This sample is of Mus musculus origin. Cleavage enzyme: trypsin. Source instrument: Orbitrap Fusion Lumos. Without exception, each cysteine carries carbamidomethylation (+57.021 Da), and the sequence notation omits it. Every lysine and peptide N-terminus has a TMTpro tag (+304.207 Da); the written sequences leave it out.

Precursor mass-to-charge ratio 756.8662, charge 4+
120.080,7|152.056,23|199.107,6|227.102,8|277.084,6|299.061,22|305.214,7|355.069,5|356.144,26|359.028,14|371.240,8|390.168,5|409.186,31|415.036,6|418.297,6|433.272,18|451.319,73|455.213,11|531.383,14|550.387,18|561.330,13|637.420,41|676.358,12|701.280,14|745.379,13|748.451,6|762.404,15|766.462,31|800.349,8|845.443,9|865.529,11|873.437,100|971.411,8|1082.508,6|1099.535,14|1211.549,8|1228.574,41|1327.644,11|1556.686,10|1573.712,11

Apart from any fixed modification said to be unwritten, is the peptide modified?
Yes, this peptide carries phosphorylation on S4 and oxidation on M15.

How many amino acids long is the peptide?
20 residues in total.

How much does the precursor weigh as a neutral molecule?
Evaluating 4 × (m/z − 1.00728) gives 3023.436 Da.

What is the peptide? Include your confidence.
QQDS(+79.97)QPEEVMDVLEM(+15.99)VESVK
Est. probability: 0.90
Other possibilities: QQDS(+79.97)QPEEVM(+15.99)DVLEMVESVK (confidence 0.10)
Localization is not certain.

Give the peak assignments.
199.107: int PE-CO, 227.102: int PE, 277.084: int EM(+15.99), 305.214: whole tag, 356.144: int PEE, 390.168: int LEM(+15.99), 433.272: b_1, 451.319: y_1, 455.213: int PEEV, 550.387: y_2, 561.330: b_2, 637.420: y_3, 676.358: b_3, 701.280: int PEEVMD, 745.379: b_4-H3PO4, 748.451: y_4-H2O, 766.462: y_4, 865.529: y_5, 873.437: b_5-H3PO4, 971.411: b_5, 1099.535: b_7-H3PO4, 1228.574: b_8-H3PO4, 1327.644: b_9-H3PO4, 1573.712: b_11-H3PO4

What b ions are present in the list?
b1, b2, b3 and b5.

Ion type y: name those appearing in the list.
y1, y2, y3, y4 and y5.

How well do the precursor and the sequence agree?
Against the calculated m/z of 756.8664, the error is -0.3 ppm.

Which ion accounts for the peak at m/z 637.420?
What appears at m/z 637.420 is y_3, namely the last 3 residues (SVK), charge 1+.